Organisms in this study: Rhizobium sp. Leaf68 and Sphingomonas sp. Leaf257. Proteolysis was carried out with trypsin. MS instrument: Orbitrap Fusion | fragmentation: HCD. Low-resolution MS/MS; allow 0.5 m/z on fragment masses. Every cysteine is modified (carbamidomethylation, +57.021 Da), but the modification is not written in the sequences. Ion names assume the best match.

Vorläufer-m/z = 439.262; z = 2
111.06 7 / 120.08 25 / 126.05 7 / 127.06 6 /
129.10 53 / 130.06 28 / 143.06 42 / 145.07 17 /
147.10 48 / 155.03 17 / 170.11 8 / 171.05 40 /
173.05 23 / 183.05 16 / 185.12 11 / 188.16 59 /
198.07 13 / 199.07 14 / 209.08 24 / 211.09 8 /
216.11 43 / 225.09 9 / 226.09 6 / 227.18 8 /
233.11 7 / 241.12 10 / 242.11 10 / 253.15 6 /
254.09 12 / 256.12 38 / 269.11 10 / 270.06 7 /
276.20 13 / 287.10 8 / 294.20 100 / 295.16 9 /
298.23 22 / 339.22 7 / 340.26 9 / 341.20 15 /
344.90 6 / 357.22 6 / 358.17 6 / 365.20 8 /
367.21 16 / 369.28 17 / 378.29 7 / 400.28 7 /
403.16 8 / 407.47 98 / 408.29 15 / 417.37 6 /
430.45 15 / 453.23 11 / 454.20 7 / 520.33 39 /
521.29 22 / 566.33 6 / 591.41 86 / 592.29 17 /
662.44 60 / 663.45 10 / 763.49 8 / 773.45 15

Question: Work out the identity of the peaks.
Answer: 294.20 -> y2 | 407.47 -> y3 | 591.41 -> y5 | 662.44 -> y6 | 188.16 -> a2 | 129.10 -> y1-18 | 147.10 -> y1 | 216.11 -> b2 | 520.33 -> y4 | 120.08 -> immonium F | 592.29 -> y5 isotope | 430.45 -> precursor-18^2 | 408.29 -> y3 isotope | 341.20 -> b4-17 | 199.07 -> b2-17 | 276.20 -> y2-18 | 198.07 -> b2-18 | 453.23 -> b5-18 | 663.45 -> y6 isotope | 269.11 -> b3-18 | 340.26 -> b4-18 | 287.10 -> b3 | 763.49 -> y7 | 358.17 -> b4 | 566.33 -> b6-18

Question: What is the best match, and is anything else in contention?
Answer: NTAALLFK
ID confidence: 99%

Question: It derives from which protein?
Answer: Ribosome hibernation promoting factor (hpf, A0A147IV15, Sphingomonas sanguinis), residues 159 to 166 (not unique: other genes encoding it, 1).

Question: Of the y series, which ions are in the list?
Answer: y1, y2, y3, y4, y5, y6 and y7.

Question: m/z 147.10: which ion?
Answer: m/z 147.10 is assigned as y1, that is, the last residue (K), charge 1+.